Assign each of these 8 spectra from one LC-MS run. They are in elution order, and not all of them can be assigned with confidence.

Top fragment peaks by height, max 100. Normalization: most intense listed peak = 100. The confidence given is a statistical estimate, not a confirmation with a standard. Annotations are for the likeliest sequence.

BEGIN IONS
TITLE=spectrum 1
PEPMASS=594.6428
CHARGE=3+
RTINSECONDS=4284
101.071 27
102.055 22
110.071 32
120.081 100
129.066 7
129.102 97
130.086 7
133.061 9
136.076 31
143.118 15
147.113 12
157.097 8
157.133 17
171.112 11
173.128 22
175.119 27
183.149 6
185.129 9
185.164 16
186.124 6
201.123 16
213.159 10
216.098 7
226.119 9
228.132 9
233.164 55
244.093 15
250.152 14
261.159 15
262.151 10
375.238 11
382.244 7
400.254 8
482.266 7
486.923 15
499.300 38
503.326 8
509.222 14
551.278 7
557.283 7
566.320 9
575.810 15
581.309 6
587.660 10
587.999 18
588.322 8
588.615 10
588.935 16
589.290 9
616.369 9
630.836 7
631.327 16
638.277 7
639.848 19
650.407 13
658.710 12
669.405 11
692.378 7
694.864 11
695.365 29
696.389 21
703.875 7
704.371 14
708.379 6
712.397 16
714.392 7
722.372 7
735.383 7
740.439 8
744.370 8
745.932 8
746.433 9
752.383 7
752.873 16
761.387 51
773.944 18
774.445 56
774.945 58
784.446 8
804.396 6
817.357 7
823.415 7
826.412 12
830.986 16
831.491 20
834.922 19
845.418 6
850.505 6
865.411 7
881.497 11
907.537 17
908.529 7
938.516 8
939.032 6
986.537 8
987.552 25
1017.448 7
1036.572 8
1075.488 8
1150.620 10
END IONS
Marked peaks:
| m/z | ion |
|---|---|
| 101.07 | Q immonium |
| 102.06 | E immonium |
| 120.08 | F immonium |
| 175.12 | y1 |
| 233.16 | a2 |
| 261.16 | b2 |
| 262.15 | y2 |
| 375.24 | y3 |
| 382.24 | y6(2+) |
| 503.33 | y4 |
| 575.81 | y10(2+) |
| 630.84 | y11-H2O(2+) |
| 631.33 | y11-NH3(2+) |
| 639.85 | y11(2+) |
| 650.41 | y5 |
| 694.86 | y12-H2O(2+) |
| 695.37 | y12-NH3(2+) |
| 703.88 | y12(2+) |
| 752.38 | b13-NH3(2+) |
| 752.87 | y13-NH3(2+) |
| 761.39 | y13(2+) |
| 804.40 | b14(2+) |
| 826.41 | y14-NH3(2+) |
| 834.92 | y14(2+) |
| 850.51 | y7 |
| 907.54 | y8 |
| 1036.57 | y9 |
| 1150.62 | y10 |
Candidate: LFN(+0.98)QQNEGSIFKISR, probability 75%; or LFNQ(+0.98)QNEGSIFKISR, probability 20%

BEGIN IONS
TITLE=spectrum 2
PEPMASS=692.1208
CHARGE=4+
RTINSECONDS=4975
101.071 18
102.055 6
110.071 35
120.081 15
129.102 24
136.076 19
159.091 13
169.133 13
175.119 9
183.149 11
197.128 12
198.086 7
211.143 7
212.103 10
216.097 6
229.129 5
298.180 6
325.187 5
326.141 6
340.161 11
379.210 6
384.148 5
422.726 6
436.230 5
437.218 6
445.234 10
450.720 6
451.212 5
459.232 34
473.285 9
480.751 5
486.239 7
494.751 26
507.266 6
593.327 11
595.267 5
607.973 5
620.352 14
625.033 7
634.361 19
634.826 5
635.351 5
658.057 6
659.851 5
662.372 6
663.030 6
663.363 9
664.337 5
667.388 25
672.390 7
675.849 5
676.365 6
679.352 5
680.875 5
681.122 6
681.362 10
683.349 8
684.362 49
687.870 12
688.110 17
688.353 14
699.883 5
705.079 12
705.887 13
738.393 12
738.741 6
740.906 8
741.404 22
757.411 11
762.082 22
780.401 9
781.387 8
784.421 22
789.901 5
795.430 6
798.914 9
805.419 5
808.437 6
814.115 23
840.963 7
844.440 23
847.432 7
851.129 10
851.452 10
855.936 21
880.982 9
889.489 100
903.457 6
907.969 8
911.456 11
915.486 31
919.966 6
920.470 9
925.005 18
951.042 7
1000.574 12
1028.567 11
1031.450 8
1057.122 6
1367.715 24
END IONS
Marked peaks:
| m/z | ion |
|---|---|
| 101.07 | Q immonium |
| 110.07 | H immonium |
| 120.08 | F immonium |
| 175.12 | y1 |
| 183.15 | int(PI-CO) |
| 198.09 | b2 |
| 211.14 | int(PI) |
| 212.10 | int(T(-18.01)Q) |
| 325.19 | int(LPN) |
| 326.14 | b3 |
| 340.16 | int(PNQ) |
| 379.21 | y6(2+) |
| 422.73 | y7(2+) |
| 450.72 | b10-NH3(2+) |
| 459.23 | b10(2+) |
| 473.29 | y4 |
| 486.24 | b11-NH3(2+) |
| 494.75 | b11(2+) |
| 593.33 | y16(3+) |
| 620.35 | y5 |
| 634.83 | b14-NH3(2+) |
| 675.85 | y12-NH3(2+) |
| 684.36 | y12(2+) |
| 687.87 | precursor-NH3(4+) |
| 699.88 | b15(2+) |
| 738.39 | y21(3+) |
| 740.91 | y13(2+) |
| 757.41 | y6 |
| 762.08 | y22(3+) |
| 780.40 | b9 |
| 784.42 | y14(2+) |
| 805.42 | b17(2+) |
| 814.12 | y24(3+) |
| 840.96 | y15(2+) |
| 844.44 | y7 |
| 880.98 | y16-NH3(2+) |
| 889.49 | y16(2+) |
| 915.49 | y8 |
| 925.01 | y17(2+) |
| 1028.57 | y9 |
| 1367.72 | y12 |
Candidate: NT(-18.01)QGVAGLGHAPISLPNQLASHFGLQR, probability 25%

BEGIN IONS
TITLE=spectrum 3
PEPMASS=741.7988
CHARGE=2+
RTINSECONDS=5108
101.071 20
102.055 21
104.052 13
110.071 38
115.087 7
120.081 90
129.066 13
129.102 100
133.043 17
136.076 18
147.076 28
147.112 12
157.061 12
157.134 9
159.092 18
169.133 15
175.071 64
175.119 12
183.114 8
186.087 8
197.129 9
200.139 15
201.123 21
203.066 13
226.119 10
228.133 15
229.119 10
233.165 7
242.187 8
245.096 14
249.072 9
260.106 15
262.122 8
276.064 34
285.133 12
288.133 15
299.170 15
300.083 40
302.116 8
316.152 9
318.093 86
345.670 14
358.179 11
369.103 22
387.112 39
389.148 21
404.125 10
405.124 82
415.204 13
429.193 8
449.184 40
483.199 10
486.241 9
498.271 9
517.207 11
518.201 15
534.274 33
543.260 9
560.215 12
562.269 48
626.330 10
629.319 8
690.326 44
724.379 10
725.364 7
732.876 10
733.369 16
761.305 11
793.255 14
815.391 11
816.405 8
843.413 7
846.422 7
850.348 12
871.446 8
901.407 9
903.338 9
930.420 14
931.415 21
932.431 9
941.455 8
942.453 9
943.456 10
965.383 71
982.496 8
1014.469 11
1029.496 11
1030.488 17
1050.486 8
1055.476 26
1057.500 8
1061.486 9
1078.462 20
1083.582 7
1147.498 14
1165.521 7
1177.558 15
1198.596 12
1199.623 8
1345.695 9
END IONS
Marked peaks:
| m/z | ion |
|---|---|
| 101.07 | Q immonium |
| 104.05 | M immonium |
| 120.08 | F immonium |
| 133.04 | C(cam) immonium |
| 249.07 | y2 |
| 300.08 | y3-H2O |
| 302.12 | int(GPM(+15.99)) |
| 316.15 | int(DLS) |
| 318.09 | y3 |
| 358.18 | int(PM(+15.99)I) |
| 387.11 | y4-H2O |
| 389.15 | int(C(+57.02)DL) |
| 404.13 | int(QC(+57.02)D) |
| 405.12 | y4 |
| 449.18 | b4 |
| 486.24 | int(PM(+15.99)IQ) |
| 498.27 | b5-CH4SO |
| 517.21 | int(IQC(+57.02)D) |
| 518.20 | y5 |
| 534.27 | a5 |
| 562.27 | b5 |
| 626.33 | b6-CH4SO |
| 690.33 | b6 |
| 793.26 | y7 |
| 850.35 | b7 |
| 965.38 | b8 |
| 1014.47 | b9-CH4SO |
| 1078.46 | b9 |
| 1147.50 | b10-H2O |
Candidate: FGPM(+15.99)IQC(+57.02)DLSS(-18.01)DD, probability 75%; or FGP(+15.99)MIQC(+57.02)DLSS(-18.01)DD, probability 5%

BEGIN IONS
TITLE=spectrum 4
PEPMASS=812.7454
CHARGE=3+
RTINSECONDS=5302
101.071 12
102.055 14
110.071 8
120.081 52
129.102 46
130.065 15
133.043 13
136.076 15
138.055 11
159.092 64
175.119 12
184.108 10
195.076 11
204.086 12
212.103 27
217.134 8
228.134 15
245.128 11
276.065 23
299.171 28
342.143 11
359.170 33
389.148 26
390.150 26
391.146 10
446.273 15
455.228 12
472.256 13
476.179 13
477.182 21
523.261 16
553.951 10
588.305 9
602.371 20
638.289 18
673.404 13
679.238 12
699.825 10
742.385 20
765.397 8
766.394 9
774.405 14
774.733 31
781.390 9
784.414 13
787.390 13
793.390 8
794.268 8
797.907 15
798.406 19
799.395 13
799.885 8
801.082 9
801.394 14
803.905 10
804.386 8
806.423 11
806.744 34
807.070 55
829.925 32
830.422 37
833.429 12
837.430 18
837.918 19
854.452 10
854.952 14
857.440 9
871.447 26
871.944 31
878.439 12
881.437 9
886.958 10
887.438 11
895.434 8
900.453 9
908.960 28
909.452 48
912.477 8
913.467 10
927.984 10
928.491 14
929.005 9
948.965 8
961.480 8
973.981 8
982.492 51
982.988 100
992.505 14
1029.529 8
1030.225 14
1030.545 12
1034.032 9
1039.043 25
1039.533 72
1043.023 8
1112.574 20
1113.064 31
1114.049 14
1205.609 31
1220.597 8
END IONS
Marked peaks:
| m/z | ion |
|---|---|
| 101.07 | Q immonium |
| 102.06 | E immonium |
| 120.08 | F immonium |
| 136.08 | Y immonium |
| 175.12 | y1 |
| 184.11 | a2 |
| 195.08 | b2-NH3 |
| 212.10 | b2 |
| 342.14 | b3-NH3 |
| 359.17 | b3 |
| 455.23 | b4-NH3 |
| 472.26 | b4 |
| 523.26 | y4 |
| 638.29 | y5 |
| 766.39 | y6 |
| 774.73 | y19(3+) |
| 806.74 | precursor-H2O(3+) |
| 807.07 | precursor-NH3(3+) |
| 837.43 | y13(2+) |
| 871.94 | y14-H2O(2+) |
| 900.45 | y15-H2O(2+) |
| 909.45 | y15(2+) |
| 913.47 | y7 |
| 948.97 | b16-NH3(2+) |
| 973.98 | y16-H2O(2+) |
| 982.99 | y16(2+) |
| 1039.53 | y17(2+) |
| 1113.06 | y18(2+) |
Candidate: NPFLFGSNRFETLFKN(+0.98)QYGR, probability 90%; or NPFLFGSN(+0.98)RFETLFKNQYGR, probability 5%

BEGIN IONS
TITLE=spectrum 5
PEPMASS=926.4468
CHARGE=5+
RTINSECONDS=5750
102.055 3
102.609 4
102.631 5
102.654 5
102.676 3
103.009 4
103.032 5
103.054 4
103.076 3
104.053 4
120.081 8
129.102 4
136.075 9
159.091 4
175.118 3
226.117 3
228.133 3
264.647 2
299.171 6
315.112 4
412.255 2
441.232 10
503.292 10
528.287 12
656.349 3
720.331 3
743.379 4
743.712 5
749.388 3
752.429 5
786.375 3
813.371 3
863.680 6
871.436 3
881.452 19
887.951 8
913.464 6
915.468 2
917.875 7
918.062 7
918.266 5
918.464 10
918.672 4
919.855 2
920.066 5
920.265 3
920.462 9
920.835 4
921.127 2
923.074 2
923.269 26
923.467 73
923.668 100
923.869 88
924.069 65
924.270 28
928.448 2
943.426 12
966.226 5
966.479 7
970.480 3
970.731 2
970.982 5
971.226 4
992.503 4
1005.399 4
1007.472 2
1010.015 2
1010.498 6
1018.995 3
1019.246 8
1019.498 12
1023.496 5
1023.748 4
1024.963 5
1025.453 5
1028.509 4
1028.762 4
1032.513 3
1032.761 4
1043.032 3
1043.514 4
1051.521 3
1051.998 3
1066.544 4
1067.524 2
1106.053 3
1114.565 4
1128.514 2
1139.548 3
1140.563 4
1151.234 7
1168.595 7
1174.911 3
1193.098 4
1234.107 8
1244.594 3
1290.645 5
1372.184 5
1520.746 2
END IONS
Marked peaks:
| m/z | ion |
|---|---|
| 102.06 | E immonium |
| 104.05 | M immonium |
| 120.08 | F immonium |
| 136.08 | Y immonium |
| 175.12 | y1 |
| 264.65 | y4(2+) |
| 441.23 | y7(2+) |
| 528.29 | y4 |
| 656.35 | y5 |
| 720.33 | b6 |
| 786.38 | y13(2+) |
| 881.45 | y7 |
| 943.43 | y16(2+) |
| 966.48 | b26(3+) |
| 992.50 | y8-H2O |
| 1010.02 | b18(2+) |
| 1010.50 | y8 |
| 1024.96 | y17(2+) |
| 1066.54 | b19(2+) |
| 1139.55 | y9 |
| 1168.60 | b21(2+) |
| 1234.11 | b22(2+) |
| 1244.59 | b11 |
| 1290.65 | b23(2+) |
| 1372.18 | b24(2+) |
| 1520.75 | b13 |
Candidate: RPSYTN(+0.98)GPQEIYIQQGKGIFGMIYPGC(+57.02)PSTFEEPQQPQQR, probability 80%

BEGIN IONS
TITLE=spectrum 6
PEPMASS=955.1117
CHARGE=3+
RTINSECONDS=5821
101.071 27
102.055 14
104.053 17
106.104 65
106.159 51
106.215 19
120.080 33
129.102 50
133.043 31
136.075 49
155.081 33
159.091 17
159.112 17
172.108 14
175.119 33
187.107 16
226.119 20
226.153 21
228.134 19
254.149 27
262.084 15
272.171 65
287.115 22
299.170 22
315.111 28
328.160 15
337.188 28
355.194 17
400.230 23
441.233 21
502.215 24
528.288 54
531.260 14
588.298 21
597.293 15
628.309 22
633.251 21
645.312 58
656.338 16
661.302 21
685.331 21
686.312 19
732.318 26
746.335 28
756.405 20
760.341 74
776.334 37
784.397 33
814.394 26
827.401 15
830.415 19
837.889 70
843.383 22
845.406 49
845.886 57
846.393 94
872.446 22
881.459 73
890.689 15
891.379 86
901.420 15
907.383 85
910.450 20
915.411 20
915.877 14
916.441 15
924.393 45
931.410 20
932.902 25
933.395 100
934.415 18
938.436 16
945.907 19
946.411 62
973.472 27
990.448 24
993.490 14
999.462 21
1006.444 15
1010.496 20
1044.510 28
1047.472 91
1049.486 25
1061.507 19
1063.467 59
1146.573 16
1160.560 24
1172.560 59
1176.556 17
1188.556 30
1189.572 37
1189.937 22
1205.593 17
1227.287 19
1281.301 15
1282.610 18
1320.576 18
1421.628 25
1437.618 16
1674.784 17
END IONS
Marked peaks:
| m/z | ion |
|---|---|
| 101.07 | Q immonium |
| 102.06 | E immonium |
| 104.05 | M immonium |
| 133.04 | C(cam) immonium |
| 175.12 | y1 |
| 254.15 | int(PGV) |
| 272.17 | y2 |
| 299.17 | int(VQA) |
| 328.16 | int(QAQ) |
| 355.19 | int(PGVT) |
| 400.23 | y3 |
| 502.22 | b5 |
| 588.30 | y5 |
| 597.29 | b6-H2O |
| 628.31 | int(PGVTC(+57.02)L) |
| 645.31 | y6 |
| 760.34 | y7 |
| 837.89 | y16(2+) |
| 843.38 | b8-H2O |
| 891.38 | y8 |
| 990.45 | y9 |
| 1047.47 | y10 |
| 1160.56 | y11 |
| 1172.56 | y22-NH3(2+) |
| 1188.56 | b11 |
| 1320.58 | y12 |
| 1421.63 | y13 |
| 1674.78 | y16 |
Candidate: ISGEDLM(+15.99)VQAQPGVTC(+57.02)LGVMN(+0.98)GGMQPR picked at isotope +1, probability 65%; or ISGEDLMVQ(+0.98)AQP(+15.99)GVTC(+57.02)LGVMN(+0.98)GGMQPR, probability 20%

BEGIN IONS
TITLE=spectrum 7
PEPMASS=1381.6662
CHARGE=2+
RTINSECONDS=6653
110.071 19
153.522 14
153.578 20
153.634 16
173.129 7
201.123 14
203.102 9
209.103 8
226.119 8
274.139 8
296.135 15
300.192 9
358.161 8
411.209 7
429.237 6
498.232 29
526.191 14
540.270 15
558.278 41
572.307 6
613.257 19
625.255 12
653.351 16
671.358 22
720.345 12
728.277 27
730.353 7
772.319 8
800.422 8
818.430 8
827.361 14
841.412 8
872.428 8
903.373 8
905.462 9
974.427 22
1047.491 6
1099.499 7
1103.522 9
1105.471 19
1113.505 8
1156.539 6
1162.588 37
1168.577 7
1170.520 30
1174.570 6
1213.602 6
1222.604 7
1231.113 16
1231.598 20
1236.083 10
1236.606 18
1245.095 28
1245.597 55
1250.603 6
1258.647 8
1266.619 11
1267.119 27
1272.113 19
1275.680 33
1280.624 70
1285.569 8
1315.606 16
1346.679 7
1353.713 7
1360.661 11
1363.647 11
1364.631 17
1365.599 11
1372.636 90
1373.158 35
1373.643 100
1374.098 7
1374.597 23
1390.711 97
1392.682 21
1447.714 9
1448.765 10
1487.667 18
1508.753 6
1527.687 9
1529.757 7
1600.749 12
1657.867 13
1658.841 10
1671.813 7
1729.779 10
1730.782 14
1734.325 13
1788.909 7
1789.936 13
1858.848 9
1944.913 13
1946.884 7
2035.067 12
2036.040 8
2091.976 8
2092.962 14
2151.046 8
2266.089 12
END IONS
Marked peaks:
| m/z | ion |
|---|---|
| 110.07 | H immonium |
| 173.13 | a2 |
| 201.12 | b2 |
| 203.10 | y2 |
| 209.10 | int(HA) |
| 274.14 | y3 |
| 296.14 | int(SHA) |
| 300.19 | b3 |
| 358.16 | int(VEE) |
| 429.24 | b4 |
| 498.23 | y5 |
| 540.27 | b5-H2O |
| 558.28 | b5 |
| 613.26 | y6 |
| 653.35 | b6-H2O |
| 671.36 | b6 |
| 728.28 | y7 |
| 800.42 | b7-H2O |
| 818.43 | b7 |
| 827.36 | y8 |
| 905.46 | b8 |
| 974.43 | y9 |
| 1105.47 | y10 |
| 1162.59 | b10 |
| 1236.08 | b22-H2O(2+) |
| 1236.61 | b22-NH3(2+) |
| 1245.10 | b22(2+) |
| 1245.60 | b22(2+) M+1 |
| 1258.65 | b11-NH3 |
| 1272.11 | b23-NH3(2+) |
| 1275.68 | b11 |
| 1280.62 | b23(2+) |
| 1315.61 | y12 |
| 1372.64 | y13 |
| 1373.16 | precursor-NH3(2+) |
| 1373.64 | y13 M+1 |
| 1390.71 | b12 |
| 1447.71 | b13 |
| 1487.67 | y14 |
| 1600.75 | y15 |
| 1657.87 | b15 |
| 1729.78 | y16 |
| 1730.78 | y16 M+1 |
| 1788.91 | b16 |
| 1944.91 | y18 |
| 2035.07 | b18 |
| 2091.98 | y19 |
| 2092.96 | y19 M+1 |
Candidate: TVVEEIFSKELDGPIMFVDDSHAPS, probability 99%

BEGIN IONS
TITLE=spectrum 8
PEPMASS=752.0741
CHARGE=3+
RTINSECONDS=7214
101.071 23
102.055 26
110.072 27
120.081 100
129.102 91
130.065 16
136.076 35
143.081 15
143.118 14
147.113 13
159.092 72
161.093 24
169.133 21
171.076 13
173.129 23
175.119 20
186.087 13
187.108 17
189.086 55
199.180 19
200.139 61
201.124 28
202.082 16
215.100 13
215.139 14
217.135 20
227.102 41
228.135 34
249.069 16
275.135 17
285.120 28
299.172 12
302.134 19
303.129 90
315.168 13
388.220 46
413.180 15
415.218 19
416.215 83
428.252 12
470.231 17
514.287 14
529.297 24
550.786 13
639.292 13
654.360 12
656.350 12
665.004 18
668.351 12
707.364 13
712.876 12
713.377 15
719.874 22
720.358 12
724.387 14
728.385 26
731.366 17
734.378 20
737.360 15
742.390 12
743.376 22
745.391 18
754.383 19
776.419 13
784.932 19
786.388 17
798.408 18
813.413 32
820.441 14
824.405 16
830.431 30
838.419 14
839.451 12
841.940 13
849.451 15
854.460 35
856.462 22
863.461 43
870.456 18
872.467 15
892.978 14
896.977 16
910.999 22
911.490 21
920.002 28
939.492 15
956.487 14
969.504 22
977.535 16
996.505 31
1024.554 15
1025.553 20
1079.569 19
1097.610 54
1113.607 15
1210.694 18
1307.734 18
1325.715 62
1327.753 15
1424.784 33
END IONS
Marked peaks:
| m/z | ion |
|---|---|
| 102.06 | E immonium |
| 159.09 | W immonium |
| 161.09 | a2 |
| 171.08 | b2-H2O |
| 173.13 | int(LS-CO) |
| 175.12 | y1 |
| 187.11 | int(DV-CO) |
| 189.09 | b2 |
| 200.14 | int(NI-CO) |
| 201.12 | int(LS) |
| 202.08 | int(SN) |
| 215.10 | int(DV) |
| 227.10 | int(PE) |
| 228.14 | int(NI) |
| 275.14 | a3 |
| 285.12 | b3-H2O |
| 299.17 | int(KT(-18.01)S) |
| 302.13 | int(SDV) |
| 303.13 | b3 |
| 315.17 | int(SNI) |
| 388.22 | a4 |
| 413.18 | int(PEW) |
| 415.22 | int(LSDV) |
| 416.22 | b4 |
| 428.25 | int(SNIL) |
| 529.30 | b5 |
| 654.36 | y11-H2O(2+) |
| 668.35 | y5-H2O |
| 719.87 | b14-NH3(2+) |
| 728.39 | b14(2+) |
| 776.42 | b15-NH3(2+) |
| 784.93 | b15(2+) |
| 830.43 | b8 |
| 854.46 | y15-H2O(2+) |
| 863.46 | y15(2+) |
| 911.00 | y16-H2O(2+) |
| 911.49 | b9-H2O |
| 920.00 | y16(2+) |
| 969.50 | y8 |
| 1024.55 | y18-H2O(2+) |
| 1097.61 | y9 |
| 1210.69 | y10 |
| 1325.72 | y11 |
| 1424.78 | y12 |
Candidate: TSNILSDVVDLKT(-18.01)SLPEWVR, probability 40%; or TSNILSDVVDLKTS(-18.01)LPEWVR, probability 30%; or TSNILSDVVDLKTSLPE(-18.01)WVR, probability 15%

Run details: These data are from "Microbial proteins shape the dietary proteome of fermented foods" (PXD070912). Metaproteomic survey of 17 fermented foods, each analysed in triplicate, to measure how much microbial protein contributes to the food proteome. This subset holds three tempeh runs. Bead-beating lysis in 5% SDS, S-Trap digestion with trypsin, 1 µg peptides on 75 cm PepMap C18 nanoLC, 140 min gradient, Orbitrap Exploris 480 DDA top-15. The sample: material: tempeh; extract: SDS lysate, S-Trap tryptic peptides. The proteins had been digested by trypsin. For these measurements the instrument was Orbitrap Exploris 480 and fragmentation was done by HCD.